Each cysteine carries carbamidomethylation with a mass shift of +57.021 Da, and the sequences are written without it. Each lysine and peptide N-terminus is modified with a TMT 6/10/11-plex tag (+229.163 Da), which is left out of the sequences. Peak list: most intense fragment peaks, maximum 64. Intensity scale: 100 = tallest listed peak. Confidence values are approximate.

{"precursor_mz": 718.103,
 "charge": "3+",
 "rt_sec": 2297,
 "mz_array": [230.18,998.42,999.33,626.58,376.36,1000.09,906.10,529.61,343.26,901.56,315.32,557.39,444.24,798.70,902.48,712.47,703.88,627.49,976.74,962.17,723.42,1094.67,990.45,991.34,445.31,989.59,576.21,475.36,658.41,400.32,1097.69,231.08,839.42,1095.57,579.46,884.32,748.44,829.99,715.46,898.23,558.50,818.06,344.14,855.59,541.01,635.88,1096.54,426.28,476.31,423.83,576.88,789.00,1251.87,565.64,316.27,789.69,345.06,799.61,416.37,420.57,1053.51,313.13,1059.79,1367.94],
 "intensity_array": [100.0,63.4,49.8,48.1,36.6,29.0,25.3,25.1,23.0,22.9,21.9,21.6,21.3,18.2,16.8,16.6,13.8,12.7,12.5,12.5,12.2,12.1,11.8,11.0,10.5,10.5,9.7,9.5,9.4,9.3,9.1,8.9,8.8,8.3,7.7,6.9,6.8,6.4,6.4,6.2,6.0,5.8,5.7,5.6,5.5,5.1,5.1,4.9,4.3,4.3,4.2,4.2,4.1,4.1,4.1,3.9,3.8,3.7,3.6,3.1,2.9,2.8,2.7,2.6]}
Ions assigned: 315.32 (a1) | 343.26 (b1) | 376.36 (y1) | 416.37 (a2) | 426.28 (b2-18) | 444.24 (b2) | 475.36 (y2) | 541.01 (y5(2+)) | 557.39 (b3) | 558.50 (b3 13C) | 626.58 (y7(2+)) | 658.41 (b4) | 712.47 (precursor-18(3+)) | 715.46 (b9(2+)) | 723.42 (y4) | 789.00 (b10(2+)) | 798.70 (y10(2+)) | 839.42 (b11(2+)) | 901.56 (b6) | 902.48 (b6 13C) | 1251.87 (y7)
Proposed sequence: LTITQDGNKFTVK
Match confidence: 0.99
Modified residues: only the fixed ones
Theoretical neutral mass: 2151.2872 Da
Share of listed intensity explained: 37%
Cleavages seen: 10 of 12
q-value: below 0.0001
From protein: Fatty acid-binding protein, intestinal (Fabp2, P55050)
Location: 39-51
Species: Mus musculus
Neutral mass: 2151.287 Da
Order not fixed by the main ion series: Q5-D6, G7-N8

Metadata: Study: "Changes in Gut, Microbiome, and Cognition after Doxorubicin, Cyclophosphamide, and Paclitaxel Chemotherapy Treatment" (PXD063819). Derived from Mus musculus. Proteins were proteolysed with trypsin. The instrument in this experiment was Orbitrap Eclipse. Expect fragment mass errors of up to 0.5 m/z.